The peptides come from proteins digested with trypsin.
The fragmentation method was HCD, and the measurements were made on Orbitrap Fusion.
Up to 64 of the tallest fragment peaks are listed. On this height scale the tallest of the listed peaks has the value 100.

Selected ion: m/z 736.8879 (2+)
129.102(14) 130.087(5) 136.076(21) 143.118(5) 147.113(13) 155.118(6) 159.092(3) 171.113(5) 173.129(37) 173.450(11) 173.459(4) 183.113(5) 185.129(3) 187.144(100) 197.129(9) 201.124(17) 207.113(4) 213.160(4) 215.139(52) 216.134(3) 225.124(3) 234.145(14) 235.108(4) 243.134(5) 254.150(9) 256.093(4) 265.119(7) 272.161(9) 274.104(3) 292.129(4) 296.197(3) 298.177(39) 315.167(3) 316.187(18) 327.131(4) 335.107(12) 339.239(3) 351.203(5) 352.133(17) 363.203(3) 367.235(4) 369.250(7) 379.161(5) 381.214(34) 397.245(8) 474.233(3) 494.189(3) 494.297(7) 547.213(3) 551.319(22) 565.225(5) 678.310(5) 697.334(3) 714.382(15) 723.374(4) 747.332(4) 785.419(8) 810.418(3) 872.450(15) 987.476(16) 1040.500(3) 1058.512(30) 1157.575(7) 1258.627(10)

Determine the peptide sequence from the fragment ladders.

The precursor's neutral mass is 1471.761 Da, given m/z 736.8879 and charge 2+.

y series, read from the C-terminus, beginning at water plus a proton (19.018):
y1 147.113: +128.095 = K
y2 234.145: +87.032 = S
y3 381.214: +147.069 = F
y4 494.297: +113.083 = L/I
y5 551.319: +57.022 = G
y6 714.382: +163.063 = Y
y7 785.419: +71.037 = A
y8 872.450: +87.031 = S
y9 987.476: +115.026 = D
y10 1058.512: +71.036 = A
y11 1157.575: +99.063 = V
y12 1258.627: +101.052 = T
Delta mass, final y ion to intact peptide (MH+): 214.14 = a gap (could be L/I + T, in either order)

b ladder (N-terminus first), start = proton (1.007):
b2 215.139: +214.132 = a gap (could be L/I + T, in either order)
b3 316.187: +101.048 = T

Reading, N- to C-terminus: <gap 214.132>TVADSAYGLFSK (unresolved stretches are given as masses). L is written for L/I.

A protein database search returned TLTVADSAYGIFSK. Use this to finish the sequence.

214.132 = TL (calculated 214.132)
Calculated mass 1471.756 Da; observed 1471.761 Da.

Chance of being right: 0.99
Explained peaks: a(2) (187.144) | b(2) (215.139) | b(3)-H2O (298.177) | TV-CO internal (173.129) | y(3) (381.214) | y(10) (1058.512) | y(5) (551.319) | immonium Y (136.076) | b(3) (316.187) | TV internal (201.124) | y(9) (987.476) | y(6) (714.382) | y(8) (872.450) | y(1)-H2O (129.102) | y(2) (234.145) | y(1) (147.113) | y(12) (1258.627) | TVA-H2O internal (254.150) | b(2)-H2O (197.129) | TVA internal (272.161) | b(4)-H2O (397.245) | y(7) (785.419) | y(11) (1157.575) | y(4) (494.297) | VA-CO internal (143.118) | VA internal (171.113) | y(1)-NH3 (130.087) | SAYG internal (379.161) | TV-H2O internal (183.113) | AY internal (235.108) | AYG internal (292.129) | ADS-H2O internal (256.093) | AY-CO internal (207.113) | y(10)-H2O (1040.500) | y(3)-H2O (363.203) | ADS internal (274.104) | y(2)-H2O (216.134)